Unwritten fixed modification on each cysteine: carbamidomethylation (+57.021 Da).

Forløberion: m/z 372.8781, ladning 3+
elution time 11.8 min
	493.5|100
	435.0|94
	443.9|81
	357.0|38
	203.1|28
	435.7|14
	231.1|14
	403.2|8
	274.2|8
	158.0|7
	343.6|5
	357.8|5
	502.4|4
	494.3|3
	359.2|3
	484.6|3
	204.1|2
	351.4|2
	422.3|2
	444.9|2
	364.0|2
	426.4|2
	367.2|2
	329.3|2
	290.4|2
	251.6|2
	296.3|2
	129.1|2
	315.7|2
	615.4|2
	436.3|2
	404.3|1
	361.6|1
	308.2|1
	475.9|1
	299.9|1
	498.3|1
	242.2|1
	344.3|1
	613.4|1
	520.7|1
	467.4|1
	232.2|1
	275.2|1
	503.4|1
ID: MVQQKVEVR
Confidence: very high
Formula: C47H85N15O14S
Calculated mass: 1115.6121 Da
Bonds covered: 6 of 8
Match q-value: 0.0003
Source protein: HPr-like protein Crh (crh, O06976)
Species: Bacillus subtilis
Assignments:
ion	m/z
y8^2	493.5
y7^2	443.9
a2	203.1
y7-NH3^2	435.7
b2	231.1
y3	403.2
y2	274.2
y1-NH3	158.0
y4	502.4
b3	359.2
b7^2	422.3
y3 isotope	404.3
y4 isotope	503.4

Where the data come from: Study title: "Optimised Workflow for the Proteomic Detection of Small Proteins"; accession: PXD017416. Derived from Bacillus subtilis subsp. subtilis str. 168. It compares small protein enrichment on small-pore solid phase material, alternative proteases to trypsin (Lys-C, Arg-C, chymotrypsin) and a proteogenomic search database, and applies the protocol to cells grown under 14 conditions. Experimental condition: strain: 168 trp+; material: cells (intracellular proteins); extract: Arg-C digest; method: LTQ Orbitrap Elite, CID. The digestion used trypsin. Note that fragmentation was by CID. Low-resolution MS/MS; allow 0.5 m/z on fragment masses.